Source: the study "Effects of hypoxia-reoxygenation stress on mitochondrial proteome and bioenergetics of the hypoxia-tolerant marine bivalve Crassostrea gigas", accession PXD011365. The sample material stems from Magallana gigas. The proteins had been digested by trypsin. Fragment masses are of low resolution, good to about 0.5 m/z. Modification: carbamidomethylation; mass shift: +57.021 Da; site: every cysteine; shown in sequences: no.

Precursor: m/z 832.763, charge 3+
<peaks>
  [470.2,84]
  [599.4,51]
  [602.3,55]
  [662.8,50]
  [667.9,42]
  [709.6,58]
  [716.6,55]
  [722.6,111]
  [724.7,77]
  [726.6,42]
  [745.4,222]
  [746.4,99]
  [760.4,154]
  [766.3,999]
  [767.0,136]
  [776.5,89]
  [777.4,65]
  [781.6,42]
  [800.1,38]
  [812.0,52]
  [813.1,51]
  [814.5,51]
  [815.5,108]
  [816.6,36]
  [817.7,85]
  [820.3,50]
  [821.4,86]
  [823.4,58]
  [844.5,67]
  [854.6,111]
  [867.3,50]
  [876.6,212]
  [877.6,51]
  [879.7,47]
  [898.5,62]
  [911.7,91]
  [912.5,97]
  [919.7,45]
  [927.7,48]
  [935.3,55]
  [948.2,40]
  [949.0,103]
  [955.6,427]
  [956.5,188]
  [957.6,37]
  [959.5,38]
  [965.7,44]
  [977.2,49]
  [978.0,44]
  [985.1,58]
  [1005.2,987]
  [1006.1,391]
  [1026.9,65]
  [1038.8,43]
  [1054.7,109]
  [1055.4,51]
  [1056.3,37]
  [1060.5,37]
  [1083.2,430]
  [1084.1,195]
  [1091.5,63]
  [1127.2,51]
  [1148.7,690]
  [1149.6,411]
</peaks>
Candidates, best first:
1. TVMGVVSDFILHHSEVPVTICR (near certain, 99%)
Formula: C110H178N30O32S2
Matched intensity: 55%
Bonds covered: 11 of 21
Observed mass: 2495.267 Da
Stretches of unproven order: T1-V2, F9-L11, S14-E15, P17-R22
Matched peaks:
<peaks>
  [470.2,84] (b(5)-H2O)
  [599.4,51] (unknown)
  [602.3,55] (unknown)
  [662.8,50] (unknown)
  [667.9,42] (y(11) 2+)
  [709.6,58] (unknown)
  [716.6,55] (unknown)
  [722.6,111] (y(19) 3+)
  [724.7,77] (unknown)
  [726.6,42] (unknown)
  [745.4,222] (y(6))
  [746.4,99] (y(6) 13C)
  [760.4,154] (unknown)
  [766.3,999] (y(20) 3+)
  [767.0,136] (unknown)
  [776.5,89] (unknown)
  [777.4,65] (unknown)
  [781.6,42] (unknown)
  [800.1,38] (unknown)
  [812.0,52] (unknown)
  [813.1,51] (unknown)
  [814.5,51] (unknown)
  [815.5,108] (unknown)
  [816.6,36] (unknown)
  [817.7,85] (unknown)
  [820.3,50] (unknown)
  [821.4,86] (unknown)
  [823.4,58] (unknown)
  [844.5,67] (y(7))
  [854.6,111] (y(14) 2+)
  [867.3,50] (unknown)
  [876.6,212] (b(16) 2+)
  [877.6,51] (unknown)
  [879.7,47] (unknown)
  [898.5,62] (unknown)
  [911.7,91] (y(15) 2+)
  [912.5,97] (unknown)
  [919.7,45] (unknown)
  [927.7,48] (unknown)
  [935.3,55] (unknown)
  [948.2,40] (unknown)
  [949.0,103] (unknown)
  [955.6,427] (y(16) 2+)
  [956.5,188] (unknown)
  [957.6,37] (unknown)
  [959.5,38] (unknown)
  [965.7,44] (unknown)
  [977.2,49] (unknown)
  [978.0,44] (unknown)
  [985.1,58] (unknown)
  [1005.2,987] (y(17) 2+)
  [1006.1,391] (unknown)
  [1026.9,65] (unknown)
  [1038.8,43] (unknown)
  [1054.7,109] (y(18) 2+)
  [1055.4,51] (unknown)
  [1056.3,37] (unknown)
  [1060.5,37] (y(9))
  [1083.2,430] (y(19) 2+)
  [1084.1,195] (unknown)
  [1091.5,63] (unknown)
  [1127.2,51] (unknown)
  [1148.7,690] (y(20) 2+)
  [1149.6,411] (unknown)
</peaks>